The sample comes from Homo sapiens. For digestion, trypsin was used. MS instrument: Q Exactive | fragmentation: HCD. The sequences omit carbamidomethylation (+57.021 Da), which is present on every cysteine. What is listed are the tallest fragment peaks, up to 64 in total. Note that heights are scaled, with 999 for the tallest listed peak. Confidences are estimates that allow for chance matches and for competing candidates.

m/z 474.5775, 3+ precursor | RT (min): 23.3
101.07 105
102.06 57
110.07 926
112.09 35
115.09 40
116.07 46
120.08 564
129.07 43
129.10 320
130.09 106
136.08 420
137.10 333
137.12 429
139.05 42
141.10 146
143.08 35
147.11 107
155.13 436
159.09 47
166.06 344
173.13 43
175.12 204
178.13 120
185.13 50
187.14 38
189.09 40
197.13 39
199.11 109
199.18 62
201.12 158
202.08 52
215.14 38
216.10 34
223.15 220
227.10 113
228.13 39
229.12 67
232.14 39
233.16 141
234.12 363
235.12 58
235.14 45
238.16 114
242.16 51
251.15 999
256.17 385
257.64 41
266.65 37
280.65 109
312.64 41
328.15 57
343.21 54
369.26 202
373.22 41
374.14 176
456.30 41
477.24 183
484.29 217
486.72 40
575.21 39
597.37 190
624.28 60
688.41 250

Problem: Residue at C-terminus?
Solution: K, lysine.

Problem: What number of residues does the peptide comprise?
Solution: It contains 12 residues.

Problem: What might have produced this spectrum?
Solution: LHPEM[+15.9949]SNLDLTK[+8.0142] - 99%

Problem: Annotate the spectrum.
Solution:
y1+: 155.13
y2+: 256.17
y3+: 369.26
y4+: 484.29
y5+: 597.37
b2+: 251.15
b4+: 477.24
b5+: 624.28
b5++: 312.64
y1-H2O+: 137.12
y2-H2O+: 238.16
a2+: 223.15
int(PEM[+15.9949]): 374.14
int(PEM[+15.9949]SN): 575.21
Imm-E: 102.06
Imm-H: 110.07

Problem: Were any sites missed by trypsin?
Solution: No site was missed.